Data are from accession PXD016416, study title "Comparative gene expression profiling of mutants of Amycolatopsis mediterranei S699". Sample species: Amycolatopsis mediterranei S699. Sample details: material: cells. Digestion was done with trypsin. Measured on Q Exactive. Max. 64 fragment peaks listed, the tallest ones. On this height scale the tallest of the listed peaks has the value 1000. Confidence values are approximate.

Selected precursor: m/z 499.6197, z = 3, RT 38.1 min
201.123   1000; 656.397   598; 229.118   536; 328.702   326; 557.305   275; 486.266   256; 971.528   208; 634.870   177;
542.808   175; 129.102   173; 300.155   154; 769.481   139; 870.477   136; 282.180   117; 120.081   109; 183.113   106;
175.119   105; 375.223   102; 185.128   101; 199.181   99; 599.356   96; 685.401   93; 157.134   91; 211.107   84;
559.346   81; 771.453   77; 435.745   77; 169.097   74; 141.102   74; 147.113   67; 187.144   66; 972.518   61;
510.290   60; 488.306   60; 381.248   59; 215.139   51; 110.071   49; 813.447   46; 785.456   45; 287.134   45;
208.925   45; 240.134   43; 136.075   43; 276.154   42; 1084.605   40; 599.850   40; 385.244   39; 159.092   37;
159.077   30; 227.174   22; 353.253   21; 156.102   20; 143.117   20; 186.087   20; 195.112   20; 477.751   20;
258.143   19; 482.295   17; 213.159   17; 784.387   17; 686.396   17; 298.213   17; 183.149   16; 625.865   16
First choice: DLALITGQKPE(cam)VR
Estimated confidence: more likely than not, 70%
Not ruled out: something else [less likely, 30%]
Assignments:
  175.119 y1
  557.305 y4
  685.401 y5
  813.447 y6
  870.477 y7
  435.745 y7^2
  971.528 y8
  486.266 y8^2
  1084.605 y9
  542.808 y9^2
  599.356 y10^2
  634.870 y11^2
  229.118 b2
  300.155 b3
  477.751 y8-NH3^2
  625.865 y11-H2O^2
  211.107 b2-H2O
  201.123 a2
  157.134 internal-LA-CO
  159.077 internal-TG
  185.128 internal-LA
  186.087 internal-GQ
  187.144 internal-IT-CO
  199.181 internal-LI-CO
  215.139 internal-IT
  227.174 internal-LI
  287.134 internal-TGQ
  298.213 internal-LAL
  385.244 internal-LITG